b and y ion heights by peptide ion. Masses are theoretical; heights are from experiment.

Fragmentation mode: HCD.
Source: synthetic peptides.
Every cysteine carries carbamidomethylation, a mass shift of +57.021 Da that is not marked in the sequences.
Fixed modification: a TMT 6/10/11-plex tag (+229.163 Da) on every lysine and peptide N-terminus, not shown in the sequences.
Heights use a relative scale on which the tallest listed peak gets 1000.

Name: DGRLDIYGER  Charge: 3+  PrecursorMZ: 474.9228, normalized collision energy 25
mz 175.119 intens 500 y1 | mz 345.197 intens 167 b1 |
mz 393.719 intens 833 b5++ | mz 539.786 intens 500 y9++ |
mz 624.825 intens 1000 b9++ | mz 637.330 intens 500 y5

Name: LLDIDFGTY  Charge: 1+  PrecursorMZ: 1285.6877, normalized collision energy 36
mz 343.254 intens 360 b1 | mz 456.338 intens 160 b2 |
mz 571.365 intens 1000 b3 | mz 684.449 intens 80 b4 |
mz 799.476 intens 510 b5 | mz 946.545 intens 50 b6 |
mz 1003.566 intens 50 b7

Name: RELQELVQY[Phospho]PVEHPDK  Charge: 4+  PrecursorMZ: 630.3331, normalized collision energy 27
mz 258.161 intens 40 b2++ | mz 294.681 intens 220 y3++ |
mz 363.211 intens 340 y4++ | mz 376.276 intens 150 y1 |
mz 427.732 intens 230 y5++ | mz 443.253 intens 110 b5++ |
mz 474.560 intens 30 y9+++ | mz 491.303 intens 50 y2 |
mz 499.795 intens 110 b6++ | mz 507.583 intens 40 y10+++ |
mz 525.793 intens 40 y7++ | mz 549.329 intens 180 b7++ |
mz 588.355 intens 730 y3 | mz 613.359 intens 110 b8++ |
mz 644.326 intens 1000 b13+++ | mz 647.308 intens 80 y8++ |
mz 711.337 intens 80 y9++ | mz 715.019 intens 30 b15+++ |
mz 725.414 intens 40 y4 | mz 734.874 intens 160 b9++ |
mz 760.871 intens 100 y10++ | mz 817.413 intens 70 y11++ |
mz 832.934 intens 200 b11++ | mz 897.455 intens 350 b12++ |
mz 965.985 intens 30 b13++

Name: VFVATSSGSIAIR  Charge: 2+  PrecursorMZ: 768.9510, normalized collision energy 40
mz 175.119 intens 990 y1 | mz 288.203 intens 110 y2 |
mz 329.239 intens 1000 b1 | mz 359.240 intens 100 y3 |
mz 472.324 intens 70 y4 | mz 476.307 intens 790 b2 |
mz 559.356 intens 50 y5 | mz 575.375 intens 460 b3 |
mz 616.378 intens 100 y6 | mz 646.413 intens 380 b4 |
mz 703.410 intens 140 y7 | mz 747.460 intens 230 b5 |
mz 790.442 intens 150 y8 | mz 834.492 intens 130 b6 |
mz 891.489 intens 180 y9 | mz 921.524 intens 40 b7 |
mz 962.527 intens 420 y10 | mz 978.546 intens 90 b8 |
mz 1061.595 intens 310 y11 | mz 1065.578 intens 240 b9 |
mz 1178.662 intens 70 b10 | mz 1208.663 intens 550 y12